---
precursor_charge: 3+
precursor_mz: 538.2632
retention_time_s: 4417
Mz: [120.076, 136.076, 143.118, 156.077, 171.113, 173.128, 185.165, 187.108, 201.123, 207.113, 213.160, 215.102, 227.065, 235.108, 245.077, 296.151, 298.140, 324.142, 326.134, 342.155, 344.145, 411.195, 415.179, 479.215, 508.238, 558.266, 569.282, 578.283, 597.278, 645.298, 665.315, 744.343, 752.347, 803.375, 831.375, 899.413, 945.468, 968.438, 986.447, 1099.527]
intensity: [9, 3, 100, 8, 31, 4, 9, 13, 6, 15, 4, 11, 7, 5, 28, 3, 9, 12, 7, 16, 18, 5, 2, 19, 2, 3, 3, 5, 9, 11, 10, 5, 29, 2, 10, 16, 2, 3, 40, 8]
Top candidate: GLEDVISFSSVHWH
Confidence in the match: 0.99
Modified residues: none; Calculated mass: 1611.7682 Da; Intensity explained: 85%; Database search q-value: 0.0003; Cleavage: one end was not made by the enzyme
Ions assigned: 143.118 is a2 | 156.077 is y1 | 171.113 is b2 | 173.128 is int(IS-CO) | 185.165 is int(VI-CO) | 187.108 is int(SV) | 201.123 is int(IS) | 207.113 is int(SF-CO) | 213.160 is int(VI) | 215.102 is int(DV) | 227.065 is int(ED-H2O) | 235.108 is int(SF) | 245.077 is int(ED) | 324.142 is y2-H2O | 326.134 is int(EDV-H2O) | 342.155 is y2 | 344.145 is int(EDV) | 415.179 is b4 | 479.215 is y3 | 578.283 is y4 | 665.315 is y5 | 752.347 is y6 | 899.413 is y7 | 968.438 is y8-H2O | 986.447 is y8 | 1099.527 is y9

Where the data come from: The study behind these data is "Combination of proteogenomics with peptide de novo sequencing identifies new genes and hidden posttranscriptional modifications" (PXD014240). The origin of the sample is Sordaria macrospora. Experimental condition: strain: R19027 (wild type); genotype: wild type; genome: PRJNA391581; material: mycelium; time: 7 days; medium: BMM liquid medium; method: trypsin digestion, pH 8. Peptides were produced with trypsin as the protease.